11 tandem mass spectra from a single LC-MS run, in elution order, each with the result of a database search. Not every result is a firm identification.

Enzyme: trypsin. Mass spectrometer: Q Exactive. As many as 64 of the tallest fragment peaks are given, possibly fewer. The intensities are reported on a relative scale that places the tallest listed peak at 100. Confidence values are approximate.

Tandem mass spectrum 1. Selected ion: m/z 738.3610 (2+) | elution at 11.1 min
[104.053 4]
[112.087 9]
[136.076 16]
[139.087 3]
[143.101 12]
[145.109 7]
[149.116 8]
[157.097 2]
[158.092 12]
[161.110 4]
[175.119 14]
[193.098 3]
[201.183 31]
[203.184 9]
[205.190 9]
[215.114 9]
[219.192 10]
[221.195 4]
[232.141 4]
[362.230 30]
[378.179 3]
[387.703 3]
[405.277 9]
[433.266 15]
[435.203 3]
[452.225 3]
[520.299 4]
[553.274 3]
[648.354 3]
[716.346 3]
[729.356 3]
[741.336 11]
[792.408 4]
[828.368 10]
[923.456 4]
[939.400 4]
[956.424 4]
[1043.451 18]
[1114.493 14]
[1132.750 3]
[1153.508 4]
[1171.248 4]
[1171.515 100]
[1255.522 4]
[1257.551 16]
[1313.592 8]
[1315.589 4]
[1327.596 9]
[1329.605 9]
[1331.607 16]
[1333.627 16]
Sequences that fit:
  [+304.2054]-GASQAGM[+15.9949]TGYGR, probability 99%
Fragment assignments:
[104.053 4] [immonium M]
[112.087 9] [immonium R-NH3]
[136.076 16] [immonium Y]
[139.087 3] [n/a]
[143.101 12] [n/a]
[145.109 7] [n/a]
[149.116 8] [n/a]
[157.097 2] [n/a]
[158.092 12] [y1-NH3]
[161.110 4] [n/a]
[175.119 14] [y1]
[193.098 3] [n/a]
[201.183 31] [n/a]
[203.184 9] [n/a]
[205.190 9] [n/a]
[215.114 9] [y2-NH3]
[219.192 10] [n/a]
[221.195 4] [n/a]
[232.141 4] [y2]
[362.230 30] [b1]
[378.179 3] [y3-NH3]
[387.703 3] [n/a]
[405.277 9] [a2]
[433.266 15] [b2]
[435.203 3] [y4-NH3]
[452.225 3] [y4]
[520.299 4] [b3]
[553.274 3] [y5]
[648.354 3] [b4]
[716.346 3] [n/a]
[729.356 3] [prec-H2O++]
[741.336 11] [n/a]
[792.408 4] [n/a]
[828.368 10] [y8]
[923.456 4] [b7]
[939.400 4] [y9-NH3]
[956.424 4] [y9]
[1043.451 18] [y10]
[1114.493 14] [y11]
[1132.750 3] [n/a]
[1153.508 4] [n/a]
[1171.248 4] [n/a]
[1171.515 100] [n/a]
[1255.522 4] [n/a]
[1257.551 16] [n/a]
[1313.592 8] [n/a]
[1315.589 4] [n/a]
[1327.596 9] [n/a]
[1329.605 9] [n/a]
[1331.607 16] [n/a]
[1333.627 16] [n/a]

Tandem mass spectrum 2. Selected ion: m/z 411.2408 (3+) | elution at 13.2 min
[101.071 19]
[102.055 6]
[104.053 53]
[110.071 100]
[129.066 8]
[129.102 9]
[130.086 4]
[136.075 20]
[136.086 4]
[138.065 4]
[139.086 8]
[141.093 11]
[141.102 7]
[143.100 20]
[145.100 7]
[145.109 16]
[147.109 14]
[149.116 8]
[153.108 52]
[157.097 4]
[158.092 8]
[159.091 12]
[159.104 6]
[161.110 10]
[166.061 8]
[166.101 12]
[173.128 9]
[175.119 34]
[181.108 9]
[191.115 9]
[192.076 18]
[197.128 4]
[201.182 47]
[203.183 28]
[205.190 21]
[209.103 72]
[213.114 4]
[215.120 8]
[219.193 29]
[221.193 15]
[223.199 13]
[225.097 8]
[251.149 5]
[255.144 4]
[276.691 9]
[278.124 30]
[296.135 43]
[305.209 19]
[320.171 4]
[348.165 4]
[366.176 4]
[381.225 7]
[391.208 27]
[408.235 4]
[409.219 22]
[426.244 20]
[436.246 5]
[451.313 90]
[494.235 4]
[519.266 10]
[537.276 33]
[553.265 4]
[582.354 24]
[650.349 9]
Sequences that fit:
  AHSIQIMK[+304.2054], probability 99%
Fragment assignments:
[101.071 19] [immonium Q]
[102.055 6] [n/a]
[104.053 53] [immonium M]
[110.071 100] [immonium H]
[129.066 8] [n/a]
[129.102 9] [n/a]
[130.086 4] [n/a]
[136.075 20] [n/a]
[136.086 4] [n/a]
[138.065 4] [n/a]
[139.086 8] [n/a]
[141.093 11] [n/a]
[141.102 7] [n/a]
[143.100 20] [n/a]
[145.100 7] [n/a]
[145.109 16] [n/a]
[147.109 14] [n/a]
[149.116 8] [n/a]
[153.108 52] [n/a]
[157.097 4] [n/a]
[158.092 8] [n/a]
[159.091 12] [n/a]
[159.104 6] [n/a]
[161.110 10] [n/a]
[166.061 8] [n/a]
[166.101 12] [n/a]
[173.128 9] [n/a]
[175.119 34] [n/a]
[181.108 9] [a2]
[191.115 9] [n/a]
[192.076 18] [n/a]
[197.128 4] [n/a]
[201.182 47] [n/a]
[203.183 28] [n/a]
[205.190 21] [n/a]
[209.103 72] [b2]
[213.114 4] [n/a]
[215.120 8] [n/a]
[219.193 29] [n/a]
[221.193 15] [n/a]
[223.199 13] [n/a]
[225.097 8] [internal HS]
[251.149 5] [n/a]
[255.144 4] [n/a]
[276.691 9] [n/a]
[278.124 30] [b3-H2O]
[296.135 43] [b3]
[305.209 19] [n/a]
[320.171 4] [n/a]
[348.165 4] [n/a]
[366.176 4] [n/a]
[381.225 7] [a4]
[391.208 27] [b7++]
[408.235 4] [n/a]
[409.219 22] [b4]
[426.244 20] [n/a]
[436.246 5] [n/a]
[451.313 90] [y1]
[494.235 4] [n/a]
[519.266 10] [b5-H2O]
[537.276 33] [b5]
[553.265 4] [n/a]
[582.354 24] [y2]
[650.349 9] [b6]

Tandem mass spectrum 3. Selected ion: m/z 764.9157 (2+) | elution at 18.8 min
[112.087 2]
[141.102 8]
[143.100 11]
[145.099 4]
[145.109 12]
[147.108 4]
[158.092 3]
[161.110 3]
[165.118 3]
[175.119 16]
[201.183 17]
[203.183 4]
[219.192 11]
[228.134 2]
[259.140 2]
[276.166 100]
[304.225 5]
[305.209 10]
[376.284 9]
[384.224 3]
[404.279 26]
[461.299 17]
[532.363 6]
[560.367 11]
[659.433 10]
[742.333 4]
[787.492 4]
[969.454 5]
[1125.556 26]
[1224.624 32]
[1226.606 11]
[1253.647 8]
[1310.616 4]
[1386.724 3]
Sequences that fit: no peptide assigned

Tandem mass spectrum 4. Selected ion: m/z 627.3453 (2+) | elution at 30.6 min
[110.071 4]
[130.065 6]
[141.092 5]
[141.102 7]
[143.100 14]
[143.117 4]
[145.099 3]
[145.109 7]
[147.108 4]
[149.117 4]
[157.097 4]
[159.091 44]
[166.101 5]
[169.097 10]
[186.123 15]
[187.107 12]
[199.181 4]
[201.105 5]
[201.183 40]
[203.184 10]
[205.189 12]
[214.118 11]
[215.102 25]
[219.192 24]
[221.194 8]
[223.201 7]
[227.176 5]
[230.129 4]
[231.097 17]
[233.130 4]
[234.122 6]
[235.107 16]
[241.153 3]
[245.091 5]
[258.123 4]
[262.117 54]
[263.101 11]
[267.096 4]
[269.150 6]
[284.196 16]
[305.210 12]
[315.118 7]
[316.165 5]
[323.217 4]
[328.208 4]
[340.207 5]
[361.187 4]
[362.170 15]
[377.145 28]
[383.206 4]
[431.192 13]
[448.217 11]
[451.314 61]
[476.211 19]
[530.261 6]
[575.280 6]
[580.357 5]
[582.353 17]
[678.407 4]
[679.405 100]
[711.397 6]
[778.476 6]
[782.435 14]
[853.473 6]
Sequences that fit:
  VDFNVPMK[+304.2054], probability 99%
Fragment assignments:
[110.071 4] [n/a]
[130.065 6] [n/a]
[141.092 5] [n/a]
[141.102 7] [n/a]
[143.100 14] [n/a]
[143.117 4] [n/a]
[145.099 3] [n/a]
[145.109 7] [n/a]
[147.108 4] [n/a]
[149.117 4] [n/a]
[157.097 4] [n/a]
[159.091 44] [n/a]
[166.101 5] [n/a]
[169.097 10] [n/a]
[186.123 15] [n/a]
[187.107 12] [a2]
[199.181 4] [n/a]
[201.105 5] [n/a]
[201.183 40] [n/a]
[203.184 10] [n/a]
[205.189 12] [n/a]
[214.118 11] [n/a]
[215.102 25] [b2]
[219.192 24] [n/a]
[221.194 8] [n/a]
[223.201 7] [n/a]
[227.176 5] [n/a]
[230.129 4] [n/a]
[231.097 17] [n/a]
[233.130 4] [n/a]
[234.122 6] [n/a]
[235.107 16] [n/a]
[241.153 3] [n/a]
[245.091 5] [n/a]
[258.123 4] [n/a]
[262.117 54] [n/a]
[263.101 11] [n/a]
[267.096 4] [n/a]
[269.150 6] [n/a]
[284.196 16] [n/a]
[305.210 12] [cleaved tag]
[315.118 7] [n/a]
[316.165 5] [n/a]
[323.217 4] [n/a]
[328.208 4] [n/a]
[340.207 5] [n/a]
[361.187 4] [internal FNV]
[362.170 15] [b3]
[377.145 28] [internal DFN]
[383.206 4] [n/a]
[431.192 13] [n/a]
[448.217 11] [a4]
[451.314 61] [y1]
[476.211 19] [b4]
[530.261 6] [n/a]
[575.280 6] [b5]
[580.357 5] [n/a]
[582.353 17] [y2]
[678.407 4] [n/a]
[679.405 100] [y3]
[711.397 6] [n/a]
[778.476 6] [y4]
[782.435 14] [n/a]
[853.473 6] [n/a]

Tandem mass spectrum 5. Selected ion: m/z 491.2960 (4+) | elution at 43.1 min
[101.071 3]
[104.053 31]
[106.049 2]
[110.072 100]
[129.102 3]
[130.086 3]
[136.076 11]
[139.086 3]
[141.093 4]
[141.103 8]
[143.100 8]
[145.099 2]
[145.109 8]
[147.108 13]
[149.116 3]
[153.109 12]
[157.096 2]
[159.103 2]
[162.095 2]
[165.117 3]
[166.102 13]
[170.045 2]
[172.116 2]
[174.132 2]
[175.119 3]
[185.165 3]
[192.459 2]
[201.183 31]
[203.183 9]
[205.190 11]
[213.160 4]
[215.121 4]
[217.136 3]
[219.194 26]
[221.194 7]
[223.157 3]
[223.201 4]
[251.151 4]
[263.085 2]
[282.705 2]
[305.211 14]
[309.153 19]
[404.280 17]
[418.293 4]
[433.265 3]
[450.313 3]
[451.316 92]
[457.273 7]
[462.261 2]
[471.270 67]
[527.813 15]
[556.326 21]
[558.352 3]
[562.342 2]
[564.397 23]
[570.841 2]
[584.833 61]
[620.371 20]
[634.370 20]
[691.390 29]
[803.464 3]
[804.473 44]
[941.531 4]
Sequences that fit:
  [+304.2054]-VTGE[+14.0157]VHIGGVMLK[+304.2054], probability 30%
Fragment assignments:
[101.071 3] [n/a]
[104.053 31] [immonium M]
[106.049 2] [n/a]
[110.072 100] [immonium H]
[129.102 3] [internal GV-CO]
[130.086 3] [n/a]
[136.076 11] [n/a]
[139.086 3] [n/a]
[141.093 4] [n/a]
[141.103 8] [n/a]
[143.100 8] [n/a]
[145.099 2] [n/a]
[145.109 8] [n/a]
[147.108 13] [n/a]
[149.116 3] [n/a]
[153.109 12] [n/a]
[157.096 2] [internal GV]
[159.103 2] [n/a]
[162.095 2] [n/a]
[165.117 3] [n/a]
[166.102 13] [n/a]
[170.045 2] [n/a]
[172.116 2] [n/a]
[174.132 2] [n/a]
[175.119 3] [n/a]
[185.165 3] [n/a]
[192.459 2] [n/a]
[201.183 31] [n/a]
[203.183 9] [n/a]
[205.190 11] [n/a]
[213.160 4] [n/a]
[215.121 4] [n/a]
[217.136 3] [n/a]
[219.194 26] [n/a]
[221.194 7] [n/a]
[223.157 3] [internal HI-CO]
[223.201 4] [n/a]
[251.151 4] [internal HI]
[263.085 2] [n/a]
[282.705 2] [y2++]
[305.211 14] [cleaved tag]
[309.153 19] [n/a]
[404.280 17] [b1]
[418.293 4] [n/a]
[433.265 3] [n/a]
[450.313 3] [n/a]
[451.316 92] [y1]
[457.273 7] [n/a]
[462.261 2] [b6-H2O++]
[471.270 67] [b6++]
[527.813 15] [b7++]
[556.326 21] [b8++]
[558.352 3] [n/a]
[562.342 2] [b3]
[564.397 23] [y2]
[570.841 2] [n/a]
[584.833 61] [b9++]
[620.371 20] [n/a]
[634.370 20] [b10++]
[691.390 29] [n/a]
[803.464 3] [n/a]
[804.473 44] [b5]
[941.531 4] [b6]

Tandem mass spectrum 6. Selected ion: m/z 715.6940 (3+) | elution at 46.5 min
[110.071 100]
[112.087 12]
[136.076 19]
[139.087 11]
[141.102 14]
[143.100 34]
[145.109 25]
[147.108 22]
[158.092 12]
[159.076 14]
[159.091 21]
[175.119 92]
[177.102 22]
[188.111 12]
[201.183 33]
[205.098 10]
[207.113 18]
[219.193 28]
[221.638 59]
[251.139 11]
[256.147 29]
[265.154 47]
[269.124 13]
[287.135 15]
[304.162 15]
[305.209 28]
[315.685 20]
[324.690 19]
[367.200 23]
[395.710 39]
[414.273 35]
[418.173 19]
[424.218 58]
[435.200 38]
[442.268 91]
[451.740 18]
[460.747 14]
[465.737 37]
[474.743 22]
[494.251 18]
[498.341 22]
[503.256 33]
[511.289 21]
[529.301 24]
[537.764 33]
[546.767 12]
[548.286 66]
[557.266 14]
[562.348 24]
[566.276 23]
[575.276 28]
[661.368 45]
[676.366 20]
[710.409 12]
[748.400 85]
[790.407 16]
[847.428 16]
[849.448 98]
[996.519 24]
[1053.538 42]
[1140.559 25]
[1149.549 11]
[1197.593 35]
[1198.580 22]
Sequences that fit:
  [+304.2054]-HSFGGGTGSGFTSLLMER, probability 99%
Fragment assignments:
[110.071 100] [immonium H]
[112.087 12] [immonium R-NH3]
[136.076 19] [n/a]
[139.087 11] [n/a]
[141.102 14] [n/a]
[143.100 34] [n/a]
[145.109 25] [n/a]
[147.108 22] [n/a]
[158.092 12] [y1-NH3]
[159.076 14] [internal GT]
[159.091 21] [n/a]
[175.119 92] [y1]
[177.102 22] [internal FG-CO]
[188.111 12] [n/a]
[201.183 33] [n/a]
[205.098 10] [internal FG]
[207.113 18] [n/a]
[219.193 28] [n/a]
[221.638 59] [b1++]
[251.139 11] [n/a]
[256.147 29] [b2-H2O++]
[265.154 47] [b2++]
[269.124 13] [n/a]
[287.135 15] [y2-NH3]
[304.162 15] [y2]
[305.209 28] [cleaved tag]
[315.685 20] [n/a]
[324.690 19] [n/a]
[367.200 23] [b4++]
[395.710 39] [b5++]
[414.273 35] [a1]
[418.173 19] [y3-NH3]
[424.218 58] [b6++]
[435.200 38] [y3]
[442.268 91] [b1]
[451.740 18] [n/a]
[460.747 14] [n/a]
[465.737 37] [b7-H2O++]
[474.743 22] [b7++]
[494.251 18] [b8-H2O++]
[498.341 22] [n/a]
[503.256 33] [b8++]
[511.289 21] [b2-H2O]
[529.301 24] [b2]
[537.764 33] [b9-H2O++]
[546.767 12] [b9++]
[548.286 66] [y4]
[557.266 14] [n/a]
[562.348 24] [n/a]
[566.276 23] [b10-H2O++]
[575.276 28] [b10++]
[661.368 45] [y5]
[676.366 20] [b3]
[710.409 12] [n/a]
[748.400 85] [y6]
[790.407 16] [b5]
[847.428 16] [b6]
[849.448 98] [y7]
[996.519 24] [y8]
[1053.538 42] [y9]
[1140.559 25] [y10]
[1149.549 11] [b10]
[1197.593 35] [y11]
[1198.580 22] [n/a]

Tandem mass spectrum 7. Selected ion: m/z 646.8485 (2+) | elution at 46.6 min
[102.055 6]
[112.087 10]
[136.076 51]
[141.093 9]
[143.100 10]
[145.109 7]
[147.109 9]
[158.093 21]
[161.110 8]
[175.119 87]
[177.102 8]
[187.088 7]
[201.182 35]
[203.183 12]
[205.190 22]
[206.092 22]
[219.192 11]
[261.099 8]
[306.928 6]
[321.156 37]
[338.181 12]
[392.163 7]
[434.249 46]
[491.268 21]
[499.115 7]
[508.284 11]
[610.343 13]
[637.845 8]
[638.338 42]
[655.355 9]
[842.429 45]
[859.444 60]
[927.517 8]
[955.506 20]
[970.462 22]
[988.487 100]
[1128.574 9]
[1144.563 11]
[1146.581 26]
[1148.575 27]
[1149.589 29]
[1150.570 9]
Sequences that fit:
  [+304.2054]-EGFFGLYR, probability 99%
Fragment assignments:
[102.055 6] [immonium E]
[112.087 10] [immonium R-NH3]
[136.076 51] [immonium Y]
[141.093 9] [n/a]
[143.100 10] [n/a]
[145.109 7] [n/a]
[147.109 9] [n/a]
[158.093 21] [y1-NH3]
[161.110 8] [n/a]
[175.119 87] [y1]
[177.102 8] [n/a]
[187.088 7] [n/a]
[201.182 35] [n/a]
[203.183 12] [n/a]
[205.190 22] [n/a]
[206.092 22] [n/a]
[219.192 11] [n/a]
[261.099 8] [n/a]
[306.928 6] [n/a]
[321.156 37] [y2-NH3]
[338.181 12] [y2]
[392.163 7] [n/a]
[434.249 46] [b1]
[491.268 21] [b2]
[499.115 7] [n/a]
[508.284 11] [y4]
[610.343 13] [a3]
[637.845 8] [prec-H2O++]
[638.338 42] [b3]
[655.355 9] [y5]
[842.429 45] [b5]
[859.444 60] [y7]
[927.517 8] [a6]
[955.506 20] [b6]
[970.462 22] [n/a]
[988.487 100] [n/a]
[1128.574 9] [n/a]
[1144.563 11] [n/a]
[1146.581 26] [n/a]
[1148.575 27] [n/a]
[1149.589 29] [n/a]
[1150.570 9] [n/a]

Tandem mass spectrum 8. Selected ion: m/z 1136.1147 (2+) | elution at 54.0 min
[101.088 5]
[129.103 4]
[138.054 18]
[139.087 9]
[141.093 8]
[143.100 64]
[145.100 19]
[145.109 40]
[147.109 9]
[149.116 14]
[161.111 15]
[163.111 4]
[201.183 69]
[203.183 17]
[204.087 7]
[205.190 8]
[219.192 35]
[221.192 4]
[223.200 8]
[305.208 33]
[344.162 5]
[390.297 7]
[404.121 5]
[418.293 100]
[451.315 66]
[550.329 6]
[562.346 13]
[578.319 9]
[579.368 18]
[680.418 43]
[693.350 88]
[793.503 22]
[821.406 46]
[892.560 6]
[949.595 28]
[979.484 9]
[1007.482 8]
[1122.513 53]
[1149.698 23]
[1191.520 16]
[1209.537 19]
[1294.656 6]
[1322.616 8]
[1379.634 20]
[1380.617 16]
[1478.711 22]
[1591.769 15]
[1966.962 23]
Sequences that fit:
  [+304.2054]-IC[+57.0215]DQWDNLGALTQK[+304.2054] picked at isotope +1, probability 85%
Fragment assignments:
[101.088 5] [n/a]
[129.103 4] [n/a]
[138.054 18] [n/a]
[139.087 9] [n/a]
[141.093 8] [n/a]
[143.100 64] [n/a]
[145.100 19] [n/a]
[145.109 40] [n/a]
[147.109 9] [n/a]
[149.116 14] [n/a]
[161.111 15] [n/a]
[163.111 4] [n/a]
[201.183 69] [n/a]
[203.183 17] [n/a]
[204.087 7] [n/a]
[205.190 8] [n/a]
[219.192 35] [n/a]
[221.192 4] [n/a]
[223.200 8] [n/a]
[305.208 33] [cleaved tag]
[344.162 5] [n/a]
[390.297 7] [a1]
[404.121 5] [internal C[+57.0215]DQ]
[418.293 100] [b1]
[451.315 66] [y1]
[550.329 6] [a2]
[562.346 13] [y2-NH3]
[578.319 9] [b2]
[579.368 18] [y2]
[680.418 43] [y3]
[693.350 88] [b3]
[793.503 22] [y4]
[821.406 46] [b4]
[892.560 6] [n/a]
[949.595 28] [n/a]
[979.484 9] [a5]
[1007.482 8] [b5]
[1122.513 53] [b6]
[1149.698 23] [n/a]
[1191.520 16] [n/a]
[1209.537 19] [n/a]
[1294.656 6] [n/a]
[1322.616 8] [n/a]
[1379.634 20] [n/a]
[1380.617 16] [n/a]
[1478.711 22] [n/a]
[1591.769 15] [n/a]
[1966.962 23] [n/a]

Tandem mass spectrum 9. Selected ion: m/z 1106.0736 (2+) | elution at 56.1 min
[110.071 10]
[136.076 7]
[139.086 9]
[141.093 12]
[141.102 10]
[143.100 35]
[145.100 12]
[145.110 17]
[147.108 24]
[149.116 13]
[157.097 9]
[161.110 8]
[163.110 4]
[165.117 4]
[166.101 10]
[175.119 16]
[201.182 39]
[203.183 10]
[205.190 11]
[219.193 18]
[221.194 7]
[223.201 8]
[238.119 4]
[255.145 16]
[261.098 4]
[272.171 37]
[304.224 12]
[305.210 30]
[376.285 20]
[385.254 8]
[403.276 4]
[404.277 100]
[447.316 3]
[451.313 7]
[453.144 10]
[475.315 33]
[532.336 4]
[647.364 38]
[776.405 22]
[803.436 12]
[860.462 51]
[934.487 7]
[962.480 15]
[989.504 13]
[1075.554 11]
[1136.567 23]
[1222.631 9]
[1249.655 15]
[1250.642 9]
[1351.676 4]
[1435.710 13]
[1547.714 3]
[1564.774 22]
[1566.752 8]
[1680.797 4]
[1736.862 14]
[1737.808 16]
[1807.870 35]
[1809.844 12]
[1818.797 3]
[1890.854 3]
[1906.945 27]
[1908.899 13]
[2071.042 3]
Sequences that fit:
  [+304.2054]-VAGDEWLFEGPGTYIPR, probability 99%
Fragment assignments:
[110.071 10] [n/a]
[136.076 7] [immonium Y]
[139.086 9] [n/a]
[141.093 12] [n/a]
[141.102 10] [n/a]
[143.100 35] [n/a]
[145.100 12] [n/a]
[145.110 17] [n/a]
[147.108 24] [n/a]
[149.116 13] [n/a]
[157.097 9] [n/a]
[161.110 8] [n/a]
[163.110 4] [n/a]
[165.117 4] [n/a]
[166.101 10] [n/a]
[175.119 16] [y1]
[201.182 39] [n/a]
[203.183 10] [n/a]
[205.190 11] [n/a]
[219.193 18] [n/a]
[221.194 7] [n/a]
[223.201 8] [n/a]
[238.119 4] [n/a]
[255.145 16] [y2-NH3]
[261.098 4] [n/a]
[272.171 37] [y2]
[304.224 12] [n/a]
[305.210 30] [cleaved tag]
[376.285 20] [a1]
[385.254 8] [y3]
[403.276 4] [n/a]
[404.277 100] [b1]
[447.316 3] [a2]
[451.313 7] [n/a]
[453.144 10] [n/a]
[475.315 33] [b2]
[532.336 4] [b3]
[647.364 38] [b4]
[776.405 22] [b5]
[803.436 12] [y7]
[860.462 51] [y8]
[934.487 7] [a6]
[962.480 15] [b6]
[989.504 13] [y9]
[1075.554 11] [b7]
[1136.567 23] [y10]
[1222.631 9] [b8]
[1249.655 15] [y11]
[1250.642 9] [n/a]
[1351.676 4] [b9]
[1435.710 13] [y12]
[1547.714 3] [n/a]
[1564.774 22] [y13]
[1566.752 8] [n/a]
[1680.797 4] [n/a]
[1736.862 14] [n/a]
[1737.808 16] [n/a]
[1807.870 35] [y16]
[1809.844 12] [n/a]
[1818.797 3] [n/a]
[1890.854 3] [n/a]
[1906.945 27] [n/a]
[1908.899 13] [n/a]
[2071.042 3] [n/a]

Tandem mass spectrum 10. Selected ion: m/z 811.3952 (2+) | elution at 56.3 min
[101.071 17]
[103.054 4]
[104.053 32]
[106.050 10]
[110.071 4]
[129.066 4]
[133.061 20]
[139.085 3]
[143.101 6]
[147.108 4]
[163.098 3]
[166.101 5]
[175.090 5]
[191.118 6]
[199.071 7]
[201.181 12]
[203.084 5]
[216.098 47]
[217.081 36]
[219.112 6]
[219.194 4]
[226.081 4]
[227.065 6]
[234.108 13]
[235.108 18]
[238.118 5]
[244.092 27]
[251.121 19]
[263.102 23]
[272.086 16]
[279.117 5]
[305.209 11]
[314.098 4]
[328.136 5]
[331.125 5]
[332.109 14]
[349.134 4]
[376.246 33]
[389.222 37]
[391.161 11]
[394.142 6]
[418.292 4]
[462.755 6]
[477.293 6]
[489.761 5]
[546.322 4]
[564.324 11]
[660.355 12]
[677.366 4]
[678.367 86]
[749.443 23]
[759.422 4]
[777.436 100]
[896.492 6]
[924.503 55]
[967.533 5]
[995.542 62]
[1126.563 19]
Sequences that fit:
  [+304.2054]-ATSNVFAMFDQS, probability 99%
Fragment assignments:
[101.071 17] [immonium Q]
[103.054 4] [n/a]
[104.053 32] [immonium M]
[106.050 10] [y1]
[110.071 4] [n/a]
[129.066 4] [n/a]
[133.061 20] [n/a]
[139.085 3] [n/a]
[143.101 6] [n/a]
[147.108 4] [n/a]
[163.098 3] [n/a]
[166.101 5] [n/a]
[175.090 5] [internal AM-CO]
[191.118 6] [internal FA-CO]
[199.071 7] [n/a]
[201.181 12] [n/a]
[203.084 5] [internal AM]
[216.098 47] [y2-H2O]
[217.081 36] [y2-NH3]
[219.112 6] [internal FA]
[219.194 4] [n/a]
[226.081 4] [n/a]
[227.065 6] [n/a]
[234.108 13] [y2]
[235.108 18] [internal FD-CO]
[238.118 5] [n/a]
[244.092 27] [internal DQ]
[251.121 19] [n/a]
[263.102 23] [internal FD]
[272.086 16] [n/a]
[279.117 5] [n/a]
[305.209 11] [cleaved tag]
[314.098 4] [n/a]
[328.136 5] [n/a]
[331.125 5] [y3-H2O]
[332.109 14] [y3-NH3]
[349.134 4] [y3]
[376.246 33] [b1]
[389.222 37] [n/a]
[391.161 11] [internal FDQ]
[394.142 6] [internal MFD]
[418.292 4] [n/a]
[462.755 6] [n/a]
[477.293 6] [b2]
[489.761 5] [n/a]
[546.322 4] [b3-H2O]
[564.324 11] [b3]
[660.355 12] [b4-H2O]
[677.366 4] [n/a]
[678.367 86] [b4]
[749.443 23] [a5]
[759.422 4] [b5-H2O]
[777.436 100] [b5]
[896.492 6] [n/a]
[924.503 55] [b6]
[967.533 5] [n/a]
[995.542 62] [b7]
[1126.563 19] [b8]

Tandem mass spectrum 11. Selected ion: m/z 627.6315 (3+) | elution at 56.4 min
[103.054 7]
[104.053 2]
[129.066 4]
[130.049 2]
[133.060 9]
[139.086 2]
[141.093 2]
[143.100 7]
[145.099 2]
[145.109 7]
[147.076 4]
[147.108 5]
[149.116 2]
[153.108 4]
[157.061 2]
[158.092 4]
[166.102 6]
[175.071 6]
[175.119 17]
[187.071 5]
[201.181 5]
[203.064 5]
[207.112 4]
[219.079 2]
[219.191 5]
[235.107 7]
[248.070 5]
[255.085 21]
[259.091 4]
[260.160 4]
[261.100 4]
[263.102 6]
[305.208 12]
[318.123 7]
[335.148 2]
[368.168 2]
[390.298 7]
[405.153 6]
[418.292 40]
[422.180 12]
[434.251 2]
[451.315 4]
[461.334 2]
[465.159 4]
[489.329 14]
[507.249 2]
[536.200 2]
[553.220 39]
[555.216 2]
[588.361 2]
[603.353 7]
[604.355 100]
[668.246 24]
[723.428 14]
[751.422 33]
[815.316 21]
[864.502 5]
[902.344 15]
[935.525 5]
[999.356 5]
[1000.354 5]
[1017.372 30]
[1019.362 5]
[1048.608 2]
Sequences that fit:
  [+304.2054]-IADFLN[+0.9840]SFDMSC[+57.0215]R, probability 90%
Fragment assignments:
[103.054 7] [n/a]
[104.053 2] [immonium M]
[129.066 4] [n/a]
[130.049 2] [n/a]
[133.060 9] [n/a]
[139.086 2] [n/a]
[141.093 2] [n/a]
[143.100 7] [n/a]
[145.099 2] [n/a]
[145.109 7] [n/a]
[147.076 4] [n/a]
[147.108 5] [n/a]
[149.116 2] [n/a]
[153.108 4] [n/a]
[157.061 2] [n/a]
[158.092 4] [y1-NH3]
[166.102 6] [n/a]
[175.071 6] [internal N[+0.9840]S-CO]
[175.119 17] [y1]
[187.071 5] [internal AD]
[201.181 5] [n/a]
[203.064 5] [internal N[+0.9840]S]
[207.112 4] [internal SF-CO]
[219.079 2] [internal MS]
[219.191 5] [n/a]
[235.107 7] [internal SF]
[248.070 5] [internal SC[+57.0215]]
[255.085 21] [n/a]
[259.091 4] [n/a]
[260.160 4] [n/a]
[261.100 4] [n/a]
[263.102 6] [internal DF]
[305.208 12] [cleaved tag]
[318.123 7] [y2-NH3]
[335.148 2] [y2]
[368.168 2] [n/a]
[390.298 7] [a1]
[405.153 6] [y3-NH3]
[418.292 40] [b1]
[422.180 12] [y3]
[434.251 2] [n/a]
[451.315 4] [n/a]
[461.334 2] [a2]
[465.159 4] [internal N[+0.9840]SFD]
[489.329 14] [b2]
[507.249 2] [n/a]
[536.200 2] [y4-NH3]
[553.220 39] [y4]
[555.216 2] [n/a]
[588.361 2] [n/a]
[603.353 7] [n/a]
[604.355 100] [b3]
[668.246 24] [y5]
[723.428 14] [a4]
[751.422 33] [b4]
[815.316 21] [y6]
[864.502 5] [b5]
[902.344 15] [y7]
[935.525 5] [n/a]
[999.356 5] [y8-H2O]
[1000.354 5] [y8-NH3]
[1017.372 30] [y8]
[1019.362 5] [n/a]
[1048.608 2] [n/a]